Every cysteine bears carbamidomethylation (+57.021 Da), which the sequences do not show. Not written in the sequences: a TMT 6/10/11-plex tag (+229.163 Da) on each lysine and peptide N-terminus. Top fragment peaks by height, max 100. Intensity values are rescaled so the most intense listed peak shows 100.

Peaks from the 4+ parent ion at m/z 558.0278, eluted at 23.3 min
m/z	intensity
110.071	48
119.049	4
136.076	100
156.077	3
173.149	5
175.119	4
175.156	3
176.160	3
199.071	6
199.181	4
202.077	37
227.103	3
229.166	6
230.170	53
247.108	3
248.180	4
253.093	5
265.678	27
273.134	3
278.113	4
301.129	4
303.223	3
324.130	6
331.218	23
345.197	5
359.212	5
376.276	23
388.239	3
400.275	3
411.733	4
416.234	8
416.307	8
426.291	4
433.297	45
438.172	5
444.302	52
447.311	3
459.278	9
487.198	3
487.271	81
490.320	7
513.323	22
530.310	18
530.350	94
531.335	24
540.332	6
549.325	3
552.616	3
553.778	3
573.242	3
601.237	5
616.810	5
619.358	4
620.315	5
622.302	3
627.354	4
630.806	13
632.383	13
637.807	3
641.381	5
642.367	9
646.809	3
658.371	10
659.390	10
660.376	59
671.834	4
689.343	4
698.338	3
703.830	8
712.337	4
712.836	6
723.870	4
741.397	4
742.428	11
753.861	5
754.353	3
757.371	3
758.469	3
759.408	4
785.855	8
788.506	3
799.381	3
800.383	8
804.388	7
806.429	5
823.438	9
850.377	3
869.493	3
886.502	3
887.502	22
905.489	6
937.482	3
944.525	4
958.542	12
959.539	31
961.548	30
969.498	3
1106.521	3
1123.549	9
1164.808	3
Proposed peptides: {"TISEYNADHYM[Oxidation]EPGK": 0.99}
Elemental formula: C92[13C]8H151N21[15N]2O32S; Calculated mass: 2228.0825 Da; Mass error: -0.2 ppm; Bonds covered: 13 of 14; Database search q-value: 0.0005; Neutral mass: 2228.082 Da
Peak labels:
* 376.276 = y1 +K
* 433.297 = y2 +G
* 530.350 = y3 +P
* 265.678 = y3²⁺
* 659.390 = y4 +E
* 806.429 = y5 +M[Oxidation]
* 969.498 = y6 +Y
* 553.778 = y7²⁺ +H
* 646.809 = y9²⁺ +AD
* 703.830 = y10²⁺ +N
* 331.218 = b1 +T
* 444.302 = b2 +I
* 531.335 = b3 +S
* 660.376 = b4 +E
* 823.438 = b5 +Y
* 937.482 = b6 +N
* 1123.549 = b8 +AD
* 630.806 = b9²⁺ +H
* 712.337 = b10²⁺ +Y
* 785.855 = b11²⁺ +M[Oxidation]
* 850.377 = b12²⁺ +E
* 641.381 = y4-H2O
* 742.428 = y5-CH4SO
* 905.489 = y6-CH4SO
* 637.807 = y9-H2O²⁺
* 671.834 = y10-CH4SO²⁺
* 426.291 = b2-H2O
* 513.323 = b3-H2O
* 642.367 = b4-H2O
* 1106.521 = b8-NH3
* 303.223 = a1
* 416.307 = a2
* 632.383 = a4
* 227.103 = int. EP
* 253.093 = int. DH
* 273.134 = int. HY-CO
* 278.113 = int. YN
* 301.129 = int. HY
* 324.130 = int. ADH
* 438.172 = int. NADH
* 110.071 = immonium H
* 136.076 = immonium Y
* 230.170 = whole tag
* 712.836 = b10²⁺ iso1

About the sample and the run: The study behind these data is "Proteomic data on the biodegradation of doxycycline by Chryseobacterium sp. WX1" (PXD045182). Species sampled: Chryseobacterium sp. P567. Cleavage enzyme: trypsin. Recorded with HCD fragmentation (instrument: Orbitrap Exploris 480).